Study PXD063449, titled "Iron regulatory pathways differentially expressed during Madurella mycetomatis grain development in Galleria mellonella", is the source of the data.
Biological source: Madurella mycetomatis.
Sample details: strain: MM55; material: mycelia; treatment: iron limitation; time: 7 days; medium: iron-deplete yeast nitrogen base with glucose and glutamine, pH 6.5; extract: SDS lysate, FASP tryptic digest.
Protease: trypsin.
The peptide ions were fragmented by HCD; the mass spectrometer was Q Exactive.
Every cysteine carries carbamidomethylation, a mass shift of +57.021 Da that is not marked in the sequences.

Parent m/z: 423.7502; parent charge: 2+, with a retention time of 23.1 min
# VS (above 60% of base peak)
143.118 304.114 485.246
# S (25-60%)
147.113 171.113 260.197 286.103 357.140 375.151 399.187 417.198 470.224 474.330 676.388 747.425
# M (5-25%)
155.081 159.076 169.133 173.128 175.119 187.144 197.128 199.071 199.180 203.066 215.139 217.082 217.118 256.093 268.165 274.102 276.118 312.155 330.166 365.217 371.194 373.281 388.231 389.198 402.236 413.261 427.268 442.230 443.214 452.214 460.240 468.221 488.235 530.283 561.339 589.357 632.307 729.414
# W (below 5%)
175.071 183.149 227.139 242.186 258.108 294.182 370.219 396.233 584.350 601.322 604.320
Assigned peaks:
* 147.11 = y1 +K
* 260.20 = y2 +I
* 373.28 = y3 +L
* 474.33 = y4 +T
* 589.36 = y5 +D
* 676.39 = y6 +S
* 747.43 = y7 +A
* 171.11 = b2 +VA
* 242.19 = y2-H2O
* 729.41 = y7-H2O
* 143.12 = a2
* 256.09 = internal-ASD-H2O
* 274.10 = internal-ASD
* 286.10 = internal-SDT-H2O
* 304.11 = internal-SDT
* 312.16 = internal-DTL-H2O
* 330.17 = internal-DTL
* 375.15 = internal-ASDT
* 417.20 = internal-SDTL
Rank 1: VASDTLIK
Estimated confidence: 0.99
PTMs: none
Chemical formula: C37H67N9O13
Precursor error: +0.0 ppm
Matched intensity: 48%
Cleavages seen: 7 of 7
Protein match: Ribosomal protein (MMYC01_210584, A0A175VN17)
Taxon: Madurella mycetomatis
Observed mass: 845.486 Da
Order not fixed by the main ion series: none